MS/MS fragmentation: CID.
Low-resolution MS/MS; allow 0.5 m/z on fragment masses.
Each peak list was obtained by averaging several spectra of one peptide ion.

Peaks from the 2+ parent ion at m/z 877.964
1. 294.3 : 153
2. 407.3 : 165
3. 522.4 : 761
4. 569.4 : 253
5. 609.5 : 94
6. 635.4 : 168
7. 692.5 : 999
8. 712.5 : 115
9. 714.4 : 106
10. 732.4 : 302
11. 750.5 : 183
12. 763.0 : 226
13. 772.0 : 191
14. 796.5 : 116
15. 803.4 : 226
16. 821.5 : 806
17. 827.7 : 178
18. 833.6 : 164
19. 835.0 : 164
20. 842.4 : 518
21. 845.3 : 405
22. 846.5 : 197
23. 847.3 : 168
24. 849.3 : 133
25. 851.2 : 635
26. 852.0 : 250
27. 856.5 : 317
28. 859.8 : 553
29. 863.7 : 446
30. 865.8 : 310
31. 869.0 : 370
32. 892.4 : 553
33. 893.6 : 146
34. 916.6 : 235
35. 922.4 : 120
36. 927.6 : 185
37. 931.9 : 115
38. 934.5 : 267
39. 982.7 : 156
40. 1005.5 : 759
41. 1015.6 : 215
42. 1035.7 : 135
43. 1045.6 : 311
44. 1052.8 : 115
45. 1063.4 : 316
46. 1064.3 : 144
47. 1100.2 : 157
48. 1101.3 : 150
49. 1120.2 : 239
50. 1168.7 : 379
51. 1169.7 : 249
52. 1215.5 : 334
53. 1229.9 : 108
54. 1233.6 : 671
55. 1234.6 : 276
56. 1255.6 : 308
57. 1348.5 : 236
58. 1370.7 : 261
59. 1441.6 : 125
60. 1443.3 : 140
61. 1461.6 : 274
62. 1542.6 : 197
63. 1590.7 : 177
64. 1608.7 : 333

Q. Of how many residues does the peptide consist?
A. 16 amino acid residues.

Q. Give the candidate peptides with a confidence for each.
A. VLTADSYIAEGLDIFK (high)

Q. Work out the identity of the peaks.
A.
| m/z | ion |
|---|---|
| 294.3 | y2 |
| 407.3 | y3 |
| 522.4 | y4 |
| 569.4 | b6-H2O |
| 635.4 | y5 |
| 692.5 | y6 |
| 712.5 | y13-H2O(2+) |
| 732.4 | b7-H2O |
| 750.5 | b7 |
| 772.0 | y14(2+) |
| 803.4 | y7-H2O |
| 821.5 | y7 |
| 869.0 | parent-H2O(2+) |
| 892.4 | y8 |
| 893.6 | y8 M+1 |
| 916.6 | b9-H2O |
| 934.5 | b9 |
| 1005.5 | y9 |
| 1045.6 | b10-H2O |
| 1063.4 | b10 |
| 1064.3 | b10 M+1 |
| 1168.7 | y10 |
| 1169.7 | y10 M+1 |
| 1233.6 | b12 |
| 1234.6 | b12 M+1 |
| 1255.6 | y11 |
| 1348.5 | b13 |
| 1370.7 | y12 |
| 1441.6 | y13 |
| 1461.6 | b14 |
| 1542.6 | y14 |
| 1590.7 | b15-H2O |
| 1608.7 | b15 |